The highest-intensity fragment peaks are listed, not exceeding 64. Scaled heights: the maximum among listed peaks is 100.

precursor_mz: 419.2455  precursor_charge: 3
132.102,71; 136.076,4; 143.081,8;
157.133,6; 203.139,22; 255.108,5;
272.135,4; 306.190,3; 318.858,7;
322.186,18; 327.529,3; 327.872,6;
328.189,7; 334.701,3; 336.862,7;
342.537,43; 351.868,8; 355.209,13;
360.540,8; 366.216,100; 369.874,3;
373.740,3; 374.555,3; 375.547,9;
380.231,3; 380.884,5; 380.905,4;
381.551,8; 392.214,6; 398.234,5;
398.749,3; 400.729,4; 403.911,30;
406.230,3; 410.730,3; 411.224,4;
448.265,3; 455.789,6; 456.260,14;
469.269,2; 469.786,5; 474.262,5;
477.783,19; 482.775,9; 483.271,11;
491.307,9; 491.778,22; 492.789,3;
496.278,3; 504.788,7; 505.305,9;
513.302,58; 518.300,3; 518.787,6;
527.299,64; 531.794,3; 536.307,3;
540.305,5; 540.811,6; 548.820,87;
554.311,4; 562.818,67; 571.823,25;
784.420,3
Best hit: DRIQRNKAAAL
Probability correct: 99%
Mass error: -0.8 ppm; Cleavages seen: 7 of 10; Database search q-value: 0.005; Source protein: Uracil-DNA glycosylase (UNG, P13051); Position in protein: 72-82; Order not shown by the fragments: I3-N6
Annotated peaks:
132.102,71 = y1; 136.076,4 = n/a; 143.081,8 = n/a;
157.133,6 = n/a; 203.139,22 = y2; 255.108,5 = b2-NH3;
272.135,4 = b2; 306.190,3 = n/a; 318.858,7 = n/a;
322.186,18 = n/a; 327.529,3 = n/a; 327.872,6 = n/a;
328.189,7 = n/a; 334.701,3 = n/a; 336.862,7 = n/a;
342.537,43 = n/a; 351.868,8 = n/a; 355.209,13 = n/a;
360.540,8 = n/a; 366.216,100 = n/a; 369.874,3 = n/a;
373.740,3 = n/a; 374.555,3 = n/a; 375.547,9 = n/a;
380.231,3 = n/a; 380.884,5 = n/a; 380.905,4 = y10+++;
381.551,8 = n/a; 392.214,6 = b6++; 398.234,5 = n/a;
398.749,3 = n/a; 400.729,4 = n/a; 403.911,30 = n/a;
406.230,3 = n/a; 410.730,3 = n/a; 411.224,4 = n/a;
448.265,3 = n/a; 455.789,6 = n/a; 456.260,14 = b7++;
469.269,2 = n/a; 469.786,5 = n/a; 474.262,5 = n/a;
477.783,19 = n/a; 482.775,9 = b8-H2O++; 483.271,11 = b8-NH3++;
491.307,9 = n/a; 491.778,22 = b8++; 492.789,3 = n/a;
496.278,3 = n/a; 504.788,7 = n/a; 505.305,9 = n/a;
513.302,58 = n/a; 518.300,3 = n/a; 518.787,6 = b9-NH3++;
527.299,64 = b9++; 531.794,3 = n/a; 536.307,3 = n/a;
540.305,5 = n/a; 540.811,6 = n/a; 548.820,87 = n/a;
554.311,4 = n/a; 562.818,67 = b10++; 571.823,25 = n/a;
784.420,3 = n/a

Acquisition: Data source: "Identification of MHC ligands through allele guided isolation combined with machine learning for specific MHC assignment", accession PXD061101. The origin of the sample is Homo sapiens. W6/32 immunoprecipitation of MHC class I from CHAPS lysates, TFA elution, split onto C18 Sep-Pak with 5/20/35/50% ACN or sequential elution, C18 desalting; nanoLC (EASY-nLC 1200, C18-AQ, 44 min) on Orbitrap Exploris 480 / Q Exactive, DDA. No protease was used to prepare these peptides. Fragmentation technique: HCD.